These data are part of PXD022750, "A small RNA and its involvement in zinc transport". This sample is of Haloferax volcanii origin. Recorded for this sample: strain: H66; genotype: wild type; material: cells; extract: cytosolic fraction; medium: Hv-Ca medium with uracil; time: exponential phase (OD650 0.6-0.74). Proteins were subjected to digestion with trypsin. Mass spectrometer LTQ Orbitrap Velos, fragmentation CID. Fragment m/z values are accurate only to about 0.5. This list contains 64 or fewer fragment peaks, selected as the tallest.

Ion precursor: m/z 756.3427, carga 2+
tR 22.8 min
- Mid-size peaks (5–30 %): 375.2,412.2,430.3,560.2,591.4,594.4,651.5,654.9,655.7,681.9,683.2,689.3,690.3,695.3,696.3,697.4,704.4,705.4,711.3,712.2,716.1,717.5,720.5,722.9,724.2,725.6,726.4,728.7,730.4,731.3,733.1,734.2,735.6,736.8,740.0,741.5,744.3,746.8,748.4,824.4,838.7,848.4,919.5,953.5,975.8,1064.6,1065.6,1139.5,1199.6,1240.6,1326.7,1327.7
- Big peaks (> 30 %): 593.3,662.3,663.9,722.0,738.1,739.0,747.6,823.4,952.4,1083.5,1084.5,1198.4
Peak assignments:
  430.3 y4
  593.3 y5
  823.4 y7
  952.4 y8
  1083.5 y9
  1198.4 y10
  1326.7 y11
  663.9 y11++
  560.2 b5
  689.3 b6
  919.5 b8
  1139.5 b10
  1240.6 b11
  1064.6 b9-H2O
  747.6 precursor-H2O++
  594.4 y5 isotope
  824.4 y7 isotope
  953.5 y8 isotope
  1084.5 y9 isotope
  1327.7 y11 isotope
Possible peptides:
* ANKDMETEYGTPR | almost certain
Elemental formula: C62H98N18O24S
Monoisotopic mass: 1510.6722 Da
Error: -0.9 ppm
Protein: Adenylate kinase (adk, A0A558G9H6)
Taxon: Haloferax volcanii
Order not shown by the fragments: A1-N2, T7-E8, P12-R13